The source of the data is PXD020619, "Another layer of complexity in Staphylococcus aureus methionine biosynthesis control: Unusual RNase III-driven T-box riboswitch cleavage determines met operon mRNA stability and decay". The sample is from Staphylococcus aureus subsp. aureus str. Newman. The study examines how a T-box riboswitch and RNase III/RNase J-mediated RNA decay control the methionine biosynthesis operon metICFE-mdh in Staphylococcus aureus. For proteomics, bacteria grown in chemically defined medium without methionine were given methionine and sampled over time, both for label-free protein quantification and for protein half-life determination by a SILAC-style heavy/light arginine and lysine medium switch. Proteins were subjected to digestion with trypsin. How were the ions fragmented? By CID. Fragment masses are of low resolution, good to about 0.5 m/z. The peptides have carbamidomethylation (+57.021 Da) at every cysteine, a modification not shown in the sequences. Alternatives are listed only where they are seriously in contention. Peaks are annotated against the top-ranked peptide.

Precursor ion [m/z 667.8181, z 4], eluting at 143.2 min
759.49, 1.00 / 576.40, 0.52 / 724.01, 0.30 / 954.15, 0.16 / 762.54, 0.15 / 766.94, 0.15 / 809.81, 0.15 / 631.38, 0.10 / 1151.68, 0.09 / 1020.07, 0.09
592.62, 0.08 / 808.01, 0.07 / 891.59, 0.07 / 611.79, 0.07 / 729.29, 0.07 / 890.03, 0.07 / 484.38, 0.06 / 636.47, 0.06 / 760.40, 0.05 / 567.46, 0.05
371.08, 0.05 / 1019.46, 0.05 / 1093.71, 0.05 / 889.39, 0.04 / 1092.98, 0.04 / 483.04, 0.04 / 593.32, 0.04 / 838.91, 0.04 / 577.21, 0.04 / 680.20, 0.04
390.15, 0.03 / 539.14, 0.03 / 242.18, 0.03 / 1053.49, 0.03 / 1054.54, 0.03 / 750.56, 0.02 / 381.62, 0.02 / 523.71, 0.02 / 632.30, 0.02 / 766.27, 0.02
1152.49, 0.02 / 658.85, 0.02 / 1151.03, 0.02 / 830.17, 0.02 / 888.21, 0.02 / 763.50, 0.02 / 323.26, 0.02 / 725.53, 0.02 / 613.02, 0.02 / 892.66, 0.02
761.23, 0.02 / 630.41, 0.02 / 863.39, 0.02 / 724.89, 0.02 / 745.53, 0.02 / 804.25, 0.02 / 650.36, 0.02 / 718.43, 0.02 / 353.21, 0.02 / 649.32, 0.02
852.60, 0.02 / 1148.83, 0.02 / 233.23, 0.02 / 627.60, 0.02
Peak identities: 242.18 y2, 484.38 y4, 631.38 y5, 762.54 y6, 891.59 y7, 1151.68 y9, 576.40 y9^2, 724.01 b12^2, 759.49 b13^2, 954.15 b16^2, 766.94 b19^3, 809.81 b20^3, 632.30 y5 M+1, 763.50 y6 M+1, 892.66 y7 M+1, 1152.49 y9 M+1
Top candidate: FK[+8.0142]DAMHLADFFDAPYEMFLESK[+8.0142] [0.99]
Elemental formula: C112[13C]12H174N22[15N]4O35S2; Monoisotopic mass: 2667.2360 Da; Error: +2.7 ppm; Share of listed intensity explained: 64%